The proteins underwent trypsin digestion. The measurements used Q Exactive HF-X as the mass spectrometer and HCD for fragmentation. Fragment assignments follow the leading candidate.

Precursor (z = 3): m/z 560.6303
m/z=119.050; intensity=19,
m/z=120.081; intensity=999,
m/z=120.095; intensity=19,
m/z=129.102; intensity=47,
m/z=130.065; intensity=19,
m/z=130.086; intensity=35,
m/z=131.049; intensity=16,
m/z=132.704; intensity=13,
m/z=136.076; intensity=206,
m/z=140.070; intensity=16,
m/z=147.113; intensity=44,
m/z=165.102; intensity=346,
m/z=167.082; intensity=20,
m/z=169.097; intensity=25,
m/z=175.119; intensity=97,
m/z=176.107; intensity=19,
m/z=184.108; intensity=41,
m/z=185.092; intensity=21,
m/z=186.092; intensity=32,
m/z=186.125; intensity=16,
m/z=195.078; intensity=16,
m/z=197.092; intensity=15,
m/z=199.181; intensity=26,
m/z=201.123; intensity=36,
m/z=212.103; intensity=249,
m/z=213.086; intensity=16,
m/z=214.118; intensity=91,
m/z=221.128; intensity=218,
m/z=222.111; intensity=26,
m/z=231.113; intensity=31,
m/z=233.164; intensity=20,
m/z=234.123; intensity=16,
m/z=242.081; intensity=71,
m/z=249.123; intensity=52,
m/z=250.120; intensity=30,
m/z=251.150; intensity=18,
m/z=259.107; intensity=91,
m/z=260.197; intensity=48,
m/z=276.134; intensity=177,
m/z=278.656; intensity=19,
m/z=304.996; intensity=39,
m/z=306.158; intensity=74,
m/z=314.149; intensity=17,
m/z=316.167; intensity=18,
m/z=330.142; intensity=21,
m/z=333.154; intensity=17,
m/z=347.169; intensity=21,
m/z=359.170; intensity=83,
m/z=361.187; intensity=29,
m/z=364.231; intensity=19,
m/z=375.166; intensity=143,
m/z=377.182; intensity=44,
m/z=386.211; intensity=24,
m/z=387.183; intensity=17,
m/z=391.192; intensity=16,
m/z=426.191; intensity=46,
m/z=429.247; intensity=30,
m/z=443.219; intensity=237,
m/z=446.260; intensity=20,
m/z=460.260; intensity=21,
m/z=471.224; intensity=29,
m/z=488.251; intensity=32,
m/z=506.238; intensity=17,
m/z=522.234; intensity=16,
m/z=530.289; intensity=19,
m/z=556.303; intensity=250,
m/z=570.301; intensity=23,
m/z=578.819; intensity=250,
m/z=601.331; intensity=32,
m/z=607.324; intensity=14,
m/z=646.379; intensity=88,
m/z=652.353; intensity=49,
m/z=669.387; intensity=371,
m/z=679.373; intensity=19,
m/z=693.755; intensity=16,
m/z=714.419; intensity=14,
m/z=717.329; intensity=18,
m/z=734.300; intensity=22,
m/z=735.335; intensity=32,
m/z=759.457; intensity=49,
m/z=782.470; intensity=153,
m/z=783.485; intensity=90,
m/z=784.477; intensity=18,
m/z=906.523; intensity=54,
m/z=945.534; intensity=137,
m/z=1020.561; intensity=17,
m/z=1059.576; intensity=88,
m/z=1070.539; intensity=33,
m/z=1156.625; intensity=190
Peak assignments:
- 175.119: y1
- 306.158: y2
- 443.219: y3
- 222.111: y3^2
- 556.303: y4
- 278.656: y4^2
- 669.387: y5
- 782.470: y6
- 945.534: y7
- 1059.576: y8
- 530.289: y8^2
- 1156.625: y9
- 578.819: y9^2
- 652.353: y10^2
- 276.134: b2
- 377.182: b3
- 426.191: y3-17
- 570.301: y9-17^2
- 259.107: b2-17
- 359.170: b3-18
- 506.238: b4-18
- 717.329: b6-18
- 184.108: internal-PN-28
- 212.103: internal-PN
- 221.128: internal-TF-28
- 231.113: internal-TF-18
- 249.123: internal-TF
- 251.150: internal-IH
- 364.231: internal-LIH
- 375.166: internal-PNY
- 488.251: internal-PNYL
- 522.234: internal-FPNY
- 601.331: internal-PNYLL
- 714.419: internal-PNYLLI
- 120.081: immonium F
- 136.076: immonium Y
Possible sequences:
1) FQTFPNYLLIHMR (secure)
Elemental formula: C80H118N20O18S
Error: +2.2 ppm
Intensity explained: 71%
Backbone bonds with an ion: 11 of 12
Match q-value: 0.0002
Residues the ladder does not order: F1-Q2